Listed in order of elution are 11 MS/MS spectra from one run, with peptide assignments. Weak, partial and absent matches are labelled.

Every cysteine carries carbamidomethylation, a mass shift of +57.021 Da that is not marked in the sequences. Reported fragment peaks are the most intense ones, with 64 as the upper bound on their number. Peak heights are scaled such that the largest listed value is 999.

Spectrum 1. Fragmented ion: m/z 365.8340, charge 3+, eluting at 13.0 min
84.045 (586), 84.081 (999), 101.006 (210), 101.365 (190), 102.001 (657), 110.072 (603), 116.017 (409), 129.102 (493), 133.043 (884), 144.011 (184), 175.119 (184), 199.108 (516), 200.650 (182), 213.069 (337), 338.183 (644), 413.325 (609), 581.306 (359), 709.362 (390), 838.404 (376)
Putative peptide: CPEQDKYR, probability 0.99
Ions assigned:
84.045 586 imm(E-H2O)
84.081 999 imm(K-NH3)
101.006 210 ?
101.365 190 ?
102.001 657 ?
110.072 603 ?
116.017 409 ?
129.102 493 ?
133.043 884 a1
144.011 184 ?
175.119 184 y1
199.108 516 ?
200.650 182 ?
213.069 337 ?
338.183 644 y2
413.325 609 ?
581.306 359 y4
709.362 390 y5
838.404 376 y6

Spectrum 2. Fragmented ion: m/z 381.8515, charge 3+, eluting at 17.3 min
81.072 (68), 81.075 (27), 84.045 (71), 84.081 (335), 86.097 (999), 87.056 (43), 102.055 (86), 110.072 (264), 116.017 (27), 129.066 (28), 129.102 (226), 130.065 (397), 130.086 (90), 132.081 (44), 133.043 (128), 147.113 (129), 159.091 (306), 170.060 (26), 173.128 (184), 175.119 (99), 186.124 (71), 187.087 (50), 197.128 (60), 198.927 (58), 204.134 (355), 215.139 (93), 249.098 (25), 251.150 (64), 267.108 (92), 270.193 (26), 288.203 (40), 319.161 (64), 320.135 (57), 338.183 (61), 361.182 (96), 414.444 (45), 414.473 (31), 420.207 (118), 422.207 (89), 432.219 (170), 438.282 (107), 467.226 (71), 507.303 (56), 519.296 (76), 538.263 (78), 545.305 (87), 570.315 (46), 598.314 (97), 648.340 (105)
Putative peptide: SIHEAWTDGK, probability 0.99
Ions assigned:
81.072 68 ?
81.075 27 ?
84.045 71 imm(E-H2O)
84.081 335 imm(K-NH3)
86.097 999 imm(L/I)
87.056 43 ?
102.055 86 imm(E)
110.072 264 imm(H)
116.017 27 ?
129.066 28 ?
129.102 226 y1-H2O
130.065 397 ?
130.086 90 y1-NH3
132.081 44 ?
133.043 128 ?
147.113 129 y1
159.091 306 imm(W)
170.060 26 ?
173.128 184 a2
175.119 99 ?
186.124 71 y2-H2O
187.087 50 ?
197.128 60 ?
198.927 58 ?
204.134 355 y2
215.139 93 ?
249.098 25 internal HE-H2O
251.150 64 internal IH
267.108 92 internal HE
270.193 26 ?
288.203 40 ?
319.161 64 y3
320.135 57 ?
338.183 61 b3
361.182 96 ?
414.444 45 ?
414.473 31 ?
420.207 118 y4
422.207 89 ?
432.219 170 ?
438.282 107 ?
467.226 71 b4
507.303 56 ?
519.296 76 ?
538.263 78 b5
545.305 87 ?
570.315 46 ?
598.314 97 ?
648.340 105 ?

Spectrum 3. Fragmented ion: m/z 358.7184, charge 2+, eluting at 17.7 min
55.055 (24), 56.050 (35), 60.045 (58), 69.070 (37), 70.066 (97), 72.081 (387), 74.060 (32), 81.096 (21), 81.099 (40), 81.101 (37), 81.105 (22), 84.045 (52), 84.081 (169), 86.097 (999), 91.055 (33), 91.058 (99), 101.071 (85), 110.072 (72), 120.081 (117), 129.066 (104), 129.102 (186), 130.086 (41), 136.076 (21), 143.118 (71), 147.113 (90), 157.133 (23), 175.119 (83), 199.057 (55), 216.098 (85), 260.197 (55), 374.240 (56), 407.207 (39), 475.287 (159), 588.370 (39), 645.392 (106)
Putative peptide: AGITNLK, probability 0.99
Ions assigned:
55.055 24 ?
56.050 35 ?
60.045 58 ?
69.070 37 ?
70.066 97 ?
72.081 387 ?
74.060 32 imm(T)
81.096 21 ?
81.099 40 ?
81.101 37 ?
81.105 22 ?
84.045 52 ?
84.081 169 imm(K-NH3)
86.097 999 imm(L/I)
91.055 33 ?
91.058 99 ?
101.071 85 a2
110.072 72 ?
120.081 117 ?
129.066 104 b2
129.102 186 y1-H2O
130.086 41 y1-NH3
136.076 21 ?
143.118 71 ?
147.113 90 y1
157.133 23 ?
175.119 83 ?
199.057 55 ?
216.098 85 internal TN
260.197 55 y2
374.240 56 y3
407.207 39 ?
475.287 159 y4
588.370 39 y5
645.392 106 y6

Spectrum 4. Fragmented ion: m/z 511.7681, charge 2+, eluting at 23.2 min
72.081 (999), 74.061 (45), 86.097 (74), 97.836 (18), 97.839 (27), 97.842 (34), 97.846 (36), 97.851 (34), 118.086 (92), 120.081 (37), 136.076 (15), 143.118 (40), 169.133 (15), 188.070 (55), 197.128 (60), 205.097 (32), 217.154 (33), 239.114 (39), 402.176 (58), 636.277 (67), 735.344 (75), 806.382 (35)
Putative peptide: THYYAVAVV, probability 0.99
Ions assigned:
72.081 999 imm(V)
74.061 45 a1
86.097 74 ?
97.836 18 ?
97.839 27 ?
97.842 34 ?
97.846 36 ?
97.851 34 ?
118.086 92 y1
120.081 37 ?
136.076 15 imm(Y)
143.118 40 ?
169.133 15 ?
188.070 55 ?
197.128 60 ?
205.097 32 ?
217.154 33 y2
239.114 39 b2
402.176 58 b3
636.277 67 b5
735.344 75 b6
806.382 35 b7

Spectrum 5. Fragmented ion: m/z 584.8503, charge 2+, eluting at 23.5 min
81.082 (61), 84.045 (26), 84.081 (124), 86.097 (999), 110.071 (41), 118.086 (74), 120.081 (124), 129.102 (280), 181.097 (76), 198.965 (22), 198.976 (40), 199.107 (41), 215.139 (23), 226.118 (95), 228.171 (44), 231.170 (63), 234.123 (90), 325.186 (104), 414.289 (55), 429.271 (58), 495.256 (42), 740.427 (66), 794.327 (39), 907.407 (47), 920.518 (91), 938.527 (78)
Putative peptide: KVPQVSTPTLV, probability 0.80; other, probability 0.20
Ions assigned:
81.082 61 ?
84.045 26 imm(Q-NH3)
84.081 124 imm(K-NH3)
86.097 999 imm(L/I)
110.071 41 ?
118.086 74 y1
120.081 124 ?
129.102 280 ?
181.097 76 internal TP-H2O
198.965 22 ?
198.976 40 ?
199.107 41 internal TP
215.139 23 internal TL
226.118 95 internal PQ
228.171 44 b2
231.170 63 y2
234.123 90 ?
325.186 104 internal VPQ
414.289 55 ?
429.271 58 y4
495.256 42 ?
740.427 66 b7
794.327 39 ?
907.407 47 ?
920.518 91 b9-H2O
938.527 78 b9

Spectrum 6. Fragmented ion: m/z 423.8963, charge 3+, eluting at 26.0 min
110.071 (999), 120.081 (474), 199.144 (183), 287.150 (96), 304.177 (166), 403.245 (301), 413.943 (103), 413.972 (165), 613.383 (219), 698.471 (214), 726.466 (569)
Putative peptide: FRVPLLHCDL, probability 0.85; other, probability 0.15
Ions assigned:
110.071 999 imm(H)
120.081 474 imm(F)
199.144 183 ?
287.150 96 b2-NH3
304.177 166 b2
403.245 301 b3
413.943 103 ?
413.972 165 ?
613.383 219 b5
698.471 214 a6
726.466 569 b6

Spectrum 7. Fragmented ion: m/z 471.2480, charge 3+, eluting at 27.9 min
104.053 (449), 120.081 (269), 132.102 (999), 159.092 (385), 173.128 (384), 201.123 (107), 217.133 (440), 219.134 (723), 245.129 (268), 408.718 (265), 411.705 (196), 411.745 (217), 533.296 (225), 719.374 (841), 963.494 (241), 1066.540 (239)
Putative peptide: ARPHAWPFMVSL, probability 0.99
Ions assigned:
104.053 449 imm(M)
120.081 269 imm(F)
132.102 999 y1
159.092 385 imm(W)
173.128 384 ?
201.123 107 y2-H2O
217.133 440 internal PF-CO
219.134 723 y2
245.129 268 internal PF
408.718 265 b7^2
411.705 196 ?
411.745 217 ?
533.296 225 b5
719.374 841 b6
963.494 241 b8
1066.540 239 ?

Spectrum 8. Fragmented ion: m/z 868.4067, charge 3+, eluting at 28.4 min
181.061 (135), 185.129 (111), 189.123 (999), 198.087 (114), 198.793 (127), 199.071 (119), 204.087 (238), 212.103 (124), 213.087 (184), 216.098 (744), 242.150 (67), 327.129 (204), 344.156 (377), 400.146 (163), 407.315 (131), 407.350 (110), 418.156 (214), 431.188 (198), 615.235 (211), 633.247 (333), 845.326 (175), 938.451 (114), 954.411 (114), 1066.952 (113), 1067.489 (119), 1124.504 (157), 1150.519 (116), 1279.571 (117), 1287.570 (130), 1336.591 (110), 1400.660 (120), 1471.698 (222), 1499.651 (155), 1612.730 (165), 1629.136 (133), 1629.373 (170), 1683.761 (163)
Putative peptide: SQQSSDPDPNCVDRPVEGYLAVAV, probability 0.90
Ions assigned:
181.061 135 ?
185.129 111 internal LA
189.123 999 y2
198.087 114 b2-H2O
198.793 127 ?
199.071 119 b2-NH3
204.087 238 ?
212.103 124 internal PN
213.087 184 internal DP
216.098 744 b2
242.150 67 internal AVA
327.129 204 b3-NH3
344.156 377 b3
400.146 163 ?
407.315 131 ?
407.350 110 ?
418.156 214 internal QSSD
431.188 198 b4
615.235 211 b6-H2O
633.247 333 b6
845.326 175 b8
938.451 114 ?
954.411 114 ?
1066.952 113 ?
1067.489 119 ?
1124.504 157 ?
1150.519 116 ?
1279.571 117 ?
1287.570 130 ?
1336.591 110 ?
1400.660 120 ?
1471.698 222 ?
1499.651 155 ?
1612.730 165 ?
1629.136 133 ?
1629.373 170 ?
1683.761 163 ?

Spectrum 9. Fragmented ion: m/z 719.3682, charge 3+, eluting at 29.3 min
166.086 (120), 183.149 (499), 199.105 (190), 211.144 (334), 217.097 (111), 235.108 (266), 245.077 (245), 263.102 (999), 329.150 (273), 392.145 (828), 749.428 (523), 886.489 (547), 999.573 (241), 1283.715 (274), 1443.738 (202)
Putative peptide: GDSGSPLVCNGLIHGIASFVR, probability 0.90
Ions assigned:
166.086 120 ?
183.149 499 ?
199.105 190 ?
211.144 334 ?
217.097 111 ?
235.108 266 ?
245.077 245 ?
263.102 999 ?
329.150 273 ?
392.145 828 ?
749.428 523 y7
886.489 547 y8
999.573 241 y9
1283.715 274 y12
1443.738 202 y13

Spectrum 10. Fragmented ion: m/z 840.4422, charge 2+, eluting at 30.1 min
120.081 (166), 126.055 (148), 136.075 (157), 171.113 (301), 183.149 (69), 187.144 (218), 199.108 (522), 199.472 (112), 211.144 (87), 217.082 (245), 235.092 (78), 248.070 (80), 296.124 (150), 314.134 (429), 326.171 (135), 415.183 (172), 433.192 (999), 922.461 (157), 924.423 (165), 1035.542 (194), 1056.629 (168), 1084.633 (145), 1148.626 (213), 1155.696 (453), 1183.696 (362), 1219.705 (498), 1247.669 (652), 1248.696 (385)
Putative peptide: FNRPFLM(+15.99)IIVPTDT, probability 0.85; other, probability 0.15
Ions assigned:
120.081 166 imm(F)
126.055 148 ?
136.075 157 ?
171.113 301 ?
183.149 69 ?
187.144 218 ?
199.108 522 ?
199.472 112 ?
211.144 87 ?
217.082 245 y2-H2O
235.092 78 y2
248.070 80 ?
296.124 150 internal PTD-H2O
314.134 429 internal PTD
326.171 135 ?
415.183 172 y4-H2O
433.192 999 y4
922.461 157 b7
924.423 165 ?
1035.542 194 b8
1056.629 168 ?
1084.633 145 b9-CH4SO
1148.626 213 b9
1155.696 453 ?
1183.696 362 b10-CH4SO
1219.705 498 ?
1247.669 652 ?
1248.696 385 ?

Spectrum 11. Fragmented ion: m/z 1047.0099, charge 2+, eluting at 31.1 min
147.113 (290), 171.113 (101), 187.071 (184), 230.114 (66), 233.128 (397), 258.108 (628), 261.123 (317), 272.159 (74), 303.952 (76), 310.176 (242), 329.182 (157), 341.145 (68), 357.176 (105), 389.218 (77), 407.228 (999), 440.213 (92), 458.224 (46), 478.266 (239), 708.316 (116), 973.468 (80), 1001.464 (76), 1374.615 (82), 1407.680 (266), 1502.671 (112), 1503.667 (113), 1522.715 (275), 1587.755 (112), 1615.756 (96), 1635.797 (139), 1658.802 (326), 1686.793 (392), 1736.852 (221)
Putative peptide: ADAVTLDGGFIYEAGLAPYK, carrying a sodium ion in place of a proton (+21.982 Da) at an undetermined site, probability 0.90
Ions assigned:
147.113 290 y1
171.113 101 internal AV
187.071 184 b2
230.114 66 a3
233.128 397 internal PY-CO
258.108 628 b3
261.123 317 internal PY
272.159 74 internal AVT
303.952 76 ?
310.176 242 y2
329.182 157 a4
341.145 68 ?
357.176 105 b4
389.218 77 y3-H2O
407.228 999 y3
440.213 92 b5-H2O
458.224 46 b5
478.266 239 y4
708.316 116 b7
973.468 80 ?
1001.464 76 ?
1374.615 82 b13
1407.680 266 ?
1502.671 112 b15
1503.667 113 b15 iso1
1522.715 275 y14
1587.755 112 a16
1615.756 96 b16
1635.797 139 y15
1658.802 326 a17
1686.793 392 b17
1736.852 221 y16

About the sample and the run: Species sampled: Homo sapiens. Neutrophils in RPMI with 2% AB serum stimulated 4 h; NETs released by micrococcal nuclease, captured on Strataclean beads, on-bead trypsin digestion; nanoLC C18 1 h gradient, Q Exactive HF positive DDA top-10 HCD, label-free quantification. Sample conditions: material: neutrophil extracellular trap proteins (nuclease-released); treatment: PMA (phorbol 12-myristate 13-acetate); dose: 50 nM; time: 4 h stimulation; medium: RPMI 1640 with 2% human AB serum. Digestion was done with trypsin.